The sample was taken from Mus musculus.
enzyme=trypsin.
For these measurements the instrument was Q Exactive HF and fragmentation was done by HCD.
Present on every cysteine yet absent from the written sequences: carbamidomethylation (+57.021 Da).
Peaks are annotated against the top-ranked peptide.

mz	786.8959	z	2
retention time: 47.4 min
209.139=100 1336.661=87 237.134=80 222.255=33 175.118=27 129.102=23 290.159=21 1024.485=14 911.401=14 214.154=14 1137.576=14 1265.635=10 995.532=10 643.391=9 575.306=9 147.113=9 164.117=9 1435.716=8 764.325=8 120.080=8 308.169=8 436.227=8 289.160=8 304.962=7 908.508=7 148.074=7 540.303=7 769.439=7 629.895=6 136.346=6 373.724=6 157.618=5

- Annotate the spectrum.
  209.139 is a2 | 1336.661 is y12 | 237.134 is b2 | 175.118 is y1 | 290.159 is b3-H2O | 1024.485 is y9 | 911.401 is y8 | 1137.576 is y10 | 1265.635 is y11 | 1435.716 is y13 | 764.325 is y7 | 120.080 is imm. F | 308.169 is b3 | 436.227 is b4

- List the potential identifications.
  HVAQLLFSSGTCPR (0.99)